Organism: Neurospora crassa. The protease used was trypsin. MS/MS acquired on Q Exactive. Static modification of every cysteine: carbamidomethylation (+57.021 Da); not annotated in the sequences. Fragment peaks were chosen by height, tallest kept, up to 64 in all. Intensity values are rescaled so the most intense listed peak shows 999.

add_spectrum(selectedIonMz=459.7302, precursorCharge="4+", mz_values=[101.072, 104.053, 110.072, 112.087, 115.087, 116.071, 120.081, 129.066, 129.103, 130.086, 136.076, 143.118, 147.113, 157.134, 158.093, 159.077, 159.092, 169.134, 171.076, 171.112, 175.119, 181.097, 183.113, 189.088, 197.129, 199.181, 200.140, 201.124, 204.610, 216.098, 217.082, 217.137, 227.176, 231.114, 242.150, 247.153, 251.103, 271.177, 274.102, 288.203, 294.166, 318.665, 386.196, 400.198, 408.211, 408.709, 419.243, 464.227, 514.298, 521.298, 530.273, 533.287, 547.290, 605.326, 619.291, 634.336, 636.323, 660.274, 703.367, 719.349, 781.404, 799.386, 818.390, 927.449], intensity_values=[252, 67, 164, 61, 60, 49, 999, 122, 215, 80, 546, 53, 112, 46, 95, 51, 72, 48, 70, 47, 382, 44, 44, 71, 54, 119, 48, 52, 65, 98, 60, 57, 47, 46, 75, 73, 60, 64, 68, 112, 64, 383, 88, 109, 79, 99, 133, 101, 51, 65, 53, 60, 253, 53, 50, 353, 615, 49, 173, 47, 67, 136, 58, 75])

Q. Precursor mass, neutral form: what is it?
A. The value is 1834.892 Da, the product of (m/z − 1.00728) and 4.

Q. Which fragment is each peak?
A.
175.12	y1 +R
288.20	y2 +L
419.24	y3 +M
634.34	y5 +SQ
781.40	y6 +F
294.17	b2 +RH
408.21	b3 +N
204.61	b3 2+
521.30	b4 +L
636.32	b5 +D
318.67	b5 2+
799.39	b6 +Y
400.20	b6 2+
927.45	b7 +Q
464.23	b7 2+
158.09	y1-NH3
271.18	y2-NH3
530.27	y4-NH3
619.29	b5-NH3
216.10	SQ internal
101.07	imm(Q)
104.05	imm(M)
110.07	imm(H)
112.09	imm(R-NH3)
120.08	imm(F)
136.08	imm(Y)

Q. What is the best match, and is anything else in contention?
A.
  RHNLDYQQFSQMLR - secure

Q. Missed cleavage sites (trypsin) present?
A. 1, C-terminal to R1.

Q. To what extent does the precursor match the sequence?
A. The error is +1.1 ppm, given a calculated m/z of 459.7297.

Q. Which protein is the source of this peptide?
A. Mitochondrial aspartate-glutamate transporter AGC1 (NCU01241, Q1K816), residues 162 to 175.